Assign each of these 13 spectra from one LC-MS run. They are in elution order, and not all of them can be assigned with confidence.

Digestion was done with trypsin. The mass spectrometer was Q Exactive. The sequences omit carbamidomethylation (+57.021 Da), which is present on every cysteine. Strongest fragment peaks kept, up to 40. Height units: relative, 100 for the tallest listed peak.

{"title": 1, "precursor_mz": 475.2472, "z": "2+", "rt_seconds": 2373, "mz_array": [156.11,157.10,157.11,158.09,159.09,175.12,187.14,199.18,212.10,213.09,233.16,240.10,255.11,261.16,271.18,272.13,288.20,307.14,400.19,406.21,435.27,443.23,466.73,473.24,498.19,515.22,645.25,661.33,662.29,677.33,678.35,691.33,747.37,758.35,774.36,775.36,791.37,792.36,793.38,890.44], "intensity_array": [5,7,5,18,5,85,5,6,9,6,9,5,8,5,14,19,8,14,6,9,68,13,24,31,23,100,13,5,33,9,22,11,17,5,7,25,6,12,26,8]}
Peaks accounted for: {"b2": 157.10, "y1-H2O": 157.11, "y1-NH3": 158.09, "y1": 175.12, "y4": 473.24, "y6": 677.33, "y7-NH3": 774.36, "y7-NH3 iso1": 775.36, "y7": 791.37, "y8": 890.44}
Candidate: GVNGFPNSR with an M+2 precursor (confidence 0.85); or RDLNFER (confidence 0.05)
More than one peptide fits the precursor and some of the fragments.
Theoretical neutral mass: 946.4621 Da

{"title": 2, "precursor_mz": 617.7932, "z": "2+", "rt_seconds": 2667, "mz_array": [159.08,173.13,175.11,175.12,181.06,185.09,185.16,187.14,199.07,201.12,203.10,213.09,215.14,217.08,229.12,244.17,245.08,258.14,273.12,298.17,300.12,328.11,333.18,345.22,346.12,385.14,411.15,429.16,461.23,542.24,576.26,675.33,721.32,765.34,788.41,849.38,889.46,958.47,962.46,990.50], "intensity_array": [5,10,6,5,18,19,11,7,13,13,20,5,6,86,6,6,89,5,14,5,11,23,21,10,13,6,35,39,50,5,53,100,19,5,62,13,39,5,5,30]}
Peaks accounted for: no assignments
Candidate: unknown

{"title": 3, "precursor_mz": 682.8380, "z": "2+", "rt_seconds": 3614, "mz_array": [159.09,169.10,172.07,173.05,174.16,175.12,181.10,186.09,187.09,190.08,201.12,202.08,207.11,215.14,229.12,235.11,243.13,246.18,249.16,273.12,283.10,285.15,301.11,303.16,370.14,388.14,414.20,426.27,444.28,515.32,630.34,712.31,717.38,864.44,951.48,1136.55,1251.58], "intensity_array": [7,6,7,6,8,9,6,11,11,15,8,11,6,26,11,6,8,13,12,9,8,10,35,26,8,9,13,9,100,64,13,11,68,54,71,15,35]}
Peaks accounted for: {"internal-AP": 169.10, "internal-N[Deamidated]G": 173.05, "internal-GQ": 186.09, "a2": 201.12, "internal-SF-CO": 207.11, "b2": 229.12, "internal-SF": 235.11, "y2": 246.18, "internal-GQS": 273.12, "internal-N[Deamidated]GQ": 301.11, "internal-N[Deamidated]GQS": 388.14, "b4": 414.20, "y4-H2O": 426.27, "y4": 444.28, "y5": 515.32, "y6": 630.34, "y7": 717.38, "y8": 864.44, "y9": 951.48, "y11": 1136.55, "y12": 1251.58}
Candidate: LN[Deamidated]GQSFSDAPTVK (confidence 0.99)
Theoretical neutral mass: 1363.6620 Da

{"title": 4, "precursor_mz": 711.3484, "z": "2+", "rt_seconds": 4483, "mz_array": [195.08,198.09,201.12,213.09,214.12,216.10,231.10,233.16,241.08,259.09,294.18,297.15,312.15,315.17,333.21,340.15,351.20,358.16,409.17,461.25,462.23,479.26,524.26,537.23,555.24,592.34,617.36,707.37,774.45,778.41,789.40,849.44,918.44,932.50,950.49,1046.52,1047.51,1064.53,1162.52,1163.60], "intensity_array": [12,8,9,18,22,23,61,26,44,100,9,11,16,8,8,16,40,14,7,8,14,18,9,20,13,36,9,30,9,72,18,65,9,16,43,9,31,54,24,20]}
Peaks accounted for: {"internal-NT-H2O": 198.09, "internal-VN": 214.12, "internal-NT": 216.10, "a2": 231.10, "b2-H2O": 241.08, "b2": 259.09, "y2": 294.18, "internal-VNT-H2O": 297.15, "internal-VNT": 315.17, "b3-H2O": 340.15, "y3": 351.20, "b3": 358.16, "y4-H2O": 461.25, "y4-NH3": 462.23, "y4": 479.26, "y10-NH3^2": 524.26, "b5-H2O": 555.24, "y5": 592.34, "y6": 707.37, "y7": 778.41, "y8": 849.44, "y9": 950.49, "y10-H2O": 1046.52, "y10-NH3": 1047.51, "y10": 1064.53, "y11": 1163.60}
Candidate: Q[Deamidated]EVNTAADLQGFK (confidence 0.99)
Theoretical neutral mass: 1420.6834 Da

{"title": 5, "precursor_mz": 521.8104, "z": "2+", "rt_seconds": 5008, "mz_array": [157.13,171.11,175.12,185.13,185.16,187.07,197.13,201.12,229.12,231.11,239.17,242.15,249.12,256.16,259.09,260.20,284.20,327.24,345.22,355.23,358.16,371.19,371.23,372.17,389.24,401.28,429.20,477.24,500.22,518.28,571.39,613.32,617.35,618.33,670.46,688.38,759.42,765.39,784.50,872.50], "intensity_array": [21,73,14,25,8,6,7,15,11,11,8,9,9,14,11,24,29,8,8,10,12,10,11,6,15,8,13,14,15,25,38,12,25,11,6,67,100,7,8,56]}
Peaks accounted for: {"internal-IA-CO": 157.13, "b2": 171.11, "internal-IA": 185.13, "internal-VE-CO": 201.12, "internal-VE": 229.12, "internal-AAV": 242.15, "internal-IAA": 256.16, "internal-EQ[Deamidated]": 259.09, "y2": 260.20, "b3": 284.20, "a4": 327.24, "b4": 355.23, "internal-VEQ[Deamidated]": 358.16, "internal-EQ[Deamidated]L": 372.17, "y3": 389.24, "internal-AVEQ[Deamidated]": 429.20, "y4": 518.28, "y5": 617.35, "y6": 688.38, "y7": 759.42, "y8": 872.50}
Candidate: AVIAAVEQ[Deamidated]LK (confidence 0.99)
Theoretical neutral mass: 1041.6070 Da

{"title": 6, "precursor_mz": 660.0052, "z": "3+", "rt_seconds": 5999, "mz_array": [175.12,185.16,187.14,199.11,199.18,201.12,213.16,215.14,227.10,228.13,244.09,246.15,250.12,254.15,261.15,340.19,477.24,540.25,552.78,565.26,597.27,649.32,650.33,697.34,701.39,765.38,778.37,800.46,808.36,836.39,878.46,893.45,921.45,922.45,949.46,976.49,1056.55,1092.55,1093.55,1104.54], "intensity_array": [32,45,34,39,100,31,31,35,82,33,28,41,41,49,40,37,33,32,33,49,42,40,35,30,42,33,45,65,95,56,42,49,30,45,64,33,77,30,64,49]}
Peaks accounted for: {"y2": 261.15, "internal-IPE": 340.19, "b5": 540.25, "b11-H2O^2": 565.26, "b6": 597.27, "internal-PEIDEL": 697.34, "b8": 808.36, "a9": 893.45, "b9": 921.45, "b9 iso1": 922.45, "y9": 1056.55}
Candidate: RPGNDGPNIPEIDELVNK with an M+1 precursor (confidence 0.85)
Theoretical neutral mass: 1975.9963 Da

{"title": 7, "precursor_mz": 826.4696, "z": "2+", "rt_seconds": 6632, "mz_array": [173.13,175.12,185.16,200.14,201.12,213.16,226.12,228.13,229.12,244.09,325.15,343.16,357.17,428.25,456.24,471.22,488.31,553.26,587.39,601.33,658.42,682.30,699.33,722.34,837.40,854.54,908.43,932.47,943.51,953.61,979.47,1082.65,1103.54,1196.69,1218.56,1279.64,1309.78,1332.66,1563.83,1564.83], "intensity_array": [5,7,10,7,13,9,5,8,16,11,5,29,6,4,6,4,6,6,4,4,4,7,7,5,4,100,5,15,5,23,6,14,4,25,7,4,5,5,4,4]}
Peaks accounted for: {"internal-VL-CO": 185.16, "internal-NL-CO": 200.14, "a2": 201.12, "internal-VL": 213.16, "internal-NL": 228.13, "b2": 229.12, "internal-EN": 244.09, "b3-H2O": 325.15, "b3": 343.16, "internal-ENL": 357.17, "a4": 428.25, "b4": 456.24, "internal-ENLN": 471.22, "y4": 488.31, "b5-NH3": 553.26, "y5": 587.39, "y6": 658.42, "b6-NH3": 682.30, "b6": 699.33, "y8": 854.54, "y9": 953.61, "y10": 1082.65, "y11": 1196.69, "y12": 1309.78}
Candidate: VENLNEVPVAVSVLR[Methyl] (confidence 0.30)

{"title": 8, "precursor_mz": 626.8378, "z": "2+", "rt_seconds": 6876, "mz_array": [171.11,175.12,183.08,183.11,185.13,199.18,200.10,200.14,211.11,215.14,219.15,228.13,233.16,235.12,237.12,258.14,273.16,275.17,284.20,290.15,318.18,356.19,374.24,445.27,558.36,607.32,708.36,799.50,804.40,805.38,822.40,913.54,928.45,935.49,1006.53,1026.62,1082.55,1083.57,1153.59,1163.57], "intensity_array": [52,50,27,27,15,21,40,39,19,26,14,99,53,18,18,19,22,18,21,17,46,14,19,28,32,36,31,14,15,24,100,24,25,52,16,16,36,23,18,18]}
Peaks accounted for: {"b2": 171.11, "y1": 175.12, "y2": 290.15, "b3": 318.18, "y5": 607.32, "y6": 708.36, "y7-H2O": 804.40, "y7-NH3": 805.38, "y7": 822.40, "y8": 935.49, "y9": 1082.55, "y10": 1153.59}
Candidate: VAFINTGFLDR (confidence 0.90)
Theoretical neutral mass: 1251.6612 Da

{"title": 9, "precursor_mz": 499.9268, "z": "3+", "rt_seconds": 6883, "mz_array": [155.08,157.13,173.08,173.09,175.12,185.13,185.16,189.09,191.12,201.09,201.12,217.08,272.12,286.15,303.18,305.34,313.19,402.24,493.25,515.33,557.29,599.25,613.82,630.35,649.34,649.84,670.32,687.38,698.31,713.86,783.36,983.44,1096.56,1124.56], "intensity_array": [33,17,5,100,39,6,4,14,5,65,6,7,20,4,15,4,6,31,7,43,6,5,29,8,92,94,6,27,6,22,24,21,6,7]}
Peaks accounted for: no assignments
Candidate: no confident match

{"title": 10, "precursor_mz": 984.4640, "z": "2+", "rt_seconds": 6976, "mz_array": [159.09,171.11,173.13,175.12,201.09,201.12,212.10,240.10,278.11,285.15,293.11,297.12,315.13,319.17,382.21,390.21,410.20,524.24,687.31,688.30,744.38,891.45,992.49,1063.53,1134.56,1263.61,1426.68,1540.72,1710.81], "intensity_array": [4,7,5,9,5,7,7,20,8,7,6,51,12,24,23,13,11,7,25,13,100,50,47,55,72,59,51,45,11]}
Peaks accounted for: {"immonium W": 159.09, "internal-GI": 171.11, "internal-IS-CO": 173.13, "y1": 175.12, "internal-IS": 201.12, "b2-H2O": 240.10, "b3-H2O": 297.12, "b3": 315.13, "y3": 319.17, "y4": 390.21, "b4-H2O": 410.20, "y7": 744.38, "y8": 891.45, "y14": 1540.72, "y16": 1710.81}
Candidate: EQGISFETANFPWAASGR (confidence 0.90)
Theoretical neutral mass: 1966.9173 Da

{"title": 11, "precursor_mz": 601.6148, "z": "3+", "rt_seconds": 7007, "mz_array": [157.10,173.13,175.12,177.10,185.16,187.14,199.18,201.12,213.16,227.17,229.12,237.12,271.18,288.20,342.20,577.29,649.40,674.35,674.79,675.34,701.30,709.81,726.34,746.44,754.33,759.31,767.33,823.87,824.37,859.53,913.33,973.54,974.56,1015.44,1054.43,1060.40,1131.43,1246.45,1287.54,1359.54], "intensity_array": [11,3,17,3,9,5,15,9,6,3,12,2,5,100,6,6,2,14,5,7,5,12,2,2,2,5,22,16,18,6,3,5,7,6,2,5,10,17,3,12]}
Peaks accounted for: {"b2": 157.10, "y1": 175.12, "internal-VI-CO": 185.16, "internal-ID-CO": 201.12, "internal-VI": 213.16, "internal-ID": 229.12, "y4-NH3^2": 237.12, "y2-NH3": 271.18, "y2": 288.20, "y5": 577.29, "y6": 674.35, "y12-NH3^2": 701.30, "y12^2": 709.81, "a7": 726.34, "b7": 754.33, "y13^2": 767.33, "y14^2": 823.87, "y14^2 iso1": 824.37, "b9": 1015.44}
Candidate: GVIDAFEFNNPSSDLR with a sodium ion in place of a proton (+21.982 Da) (unlocalised) (confidence 0.90)

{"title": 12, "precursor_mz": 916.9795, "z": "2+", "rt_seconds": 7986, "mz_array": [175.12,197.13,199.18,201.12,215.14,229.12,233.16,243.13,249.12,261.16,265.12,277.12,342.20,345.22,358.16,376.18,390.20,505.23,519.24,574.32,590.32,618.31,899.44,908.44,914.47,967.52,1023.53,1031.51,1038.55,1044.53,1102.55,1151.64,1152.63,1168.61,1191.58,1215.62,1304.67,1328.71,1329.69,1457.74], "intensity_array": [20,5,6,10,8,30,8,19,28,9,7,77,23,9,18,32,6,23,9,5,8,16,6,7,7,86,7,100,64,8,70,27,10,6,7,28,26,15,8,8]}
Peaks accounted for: {"y1": 175.12, "internal-EV-CO": 201.12, "internal-EL-CO": 215.14, "internal-EV": 229.12, "internal-EL": 243.13, "a2": 249.12, "b2": 277.12, "internal-VEL": 342.20, "y3": 345.22, "internal-EVE": 358.16, "b3": 376.18, "b4": 505.23, "a5": 590.32, "b5": 618.31, "y9-CH4SO": 967.52, "y9": 1031.51, "y10-CH4SO": 1038.55, "y10": 1102.55, "y11": 1215.62, "y12": 1328.71}
Candidate: FEVELIAPIAM[Oxidation]ED[Methyl]GLR (confidence 0.50); or FEVELIAPIAM[Oxidation]E[Methyl]DGLR (confidence 0.35)
Too few site-determining ions to place the modification firmly.

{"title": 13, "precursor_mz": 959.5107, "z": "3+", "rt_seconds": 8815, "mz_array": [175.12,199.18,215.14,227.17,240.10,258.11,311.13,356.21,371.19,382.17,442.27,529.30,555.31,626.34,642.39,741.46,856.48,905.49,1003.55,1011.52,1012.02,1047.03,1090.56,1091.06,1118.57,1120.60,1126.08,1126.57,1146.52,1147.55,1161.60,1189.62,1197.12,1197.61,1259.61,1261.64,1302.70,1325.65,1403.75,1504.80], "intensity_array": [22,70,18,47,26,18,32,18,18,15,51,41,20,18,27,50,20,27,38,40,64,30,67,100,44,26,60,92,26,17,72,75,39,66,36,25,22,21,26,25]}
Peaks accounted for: {"y1": 175.12, "a2": 199.18, "internal-IT": 215.14, "b2": 227.17, "internal-EQ-H2O": 240.10, "internal-EQ": 258.11, "b3": 356.21, "internal-IEQ": 371.19, "y4": 442.27, "y5": 529.30, "b5": 555.31, "b6": 626.34, "y6": 642.39, "y7": 741.46, "y8": 856.48, "y9": 1003.55, "y19^2": 1011.52, "y19^2 iso1": 1012.02, "y20^2": 1047.03, "y21^2": 1090.56, "y21^2 iso1": 1091.06, "y10": 1118.57, "y22^2": 1126.08, "y22^2 iso1": 1126.57, "b12": 1146.52, "y23^2": 1161.60, "y11": 1189.62, "y24^2": 1197.12, "b13": 1259.61, "y12": 1302.70, "y26^2": 1325.65, "y13": 1403.75, "y14": 1504.80}
Candidate: IIEQAAASAPDGIITTLADFDVLSGPIR, carrying a sodium ion in place of a proton (+21.982 Da) at an undetermined site (confidence 0.90)